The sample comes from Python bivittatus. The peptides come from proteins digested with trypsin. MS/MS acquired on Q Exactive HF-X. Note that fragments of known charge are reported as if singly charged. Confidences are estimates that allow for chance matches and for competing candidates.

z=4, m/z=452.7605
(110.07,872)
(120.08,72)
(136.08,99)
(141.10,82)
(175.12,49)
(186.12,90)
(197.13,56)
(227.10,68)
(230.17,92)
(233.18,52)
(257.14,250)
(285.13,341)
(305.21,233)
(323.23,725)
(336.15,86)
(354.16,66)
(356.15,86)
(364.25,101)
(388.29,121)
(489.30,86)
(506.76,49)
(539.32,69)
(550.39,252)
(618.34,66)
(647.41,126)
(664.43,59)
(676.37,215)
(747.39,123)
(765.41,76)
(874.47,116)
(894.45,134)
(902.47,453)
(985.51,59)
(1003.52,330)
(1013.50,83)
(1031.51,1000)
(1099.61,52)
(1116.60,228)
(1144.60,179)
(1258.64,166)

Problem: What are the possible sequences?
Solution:
#1 (+304.21)-HFSPEEINVK(+304.21) [99%]

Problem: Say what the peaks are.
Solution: 1031.51 (b6), 110.07 (imm(H)), 902.47 (b5), 1003.52 (a6), 550.39 (y2), 305.21 (intact tag), 1116.60 (a7), 676.37 (b3), 1144.60 (b7), 1258.64 (b8), 647.41 (y3-NH3), 874.47 (a5), 356.15 (int(PEE)), 1013.50 (b6-H2O), 120.08 (imm(F)), 227.10 (int(PE)), 664.43 (y3)

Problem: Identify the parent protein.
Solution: Heat shock protein beta-6 (HSPB6, A0A9F2QYC3), residues 81 to 90.

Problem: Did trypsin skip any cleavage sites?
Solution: Missed sites: 0.

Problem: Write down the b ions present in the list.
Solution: b3, b5, b6, b7 and b8.

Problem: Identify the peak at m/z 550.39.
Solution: The ion observed at m/z 550.39 is y2. It represents the last 2 residues (VK), charge 1+.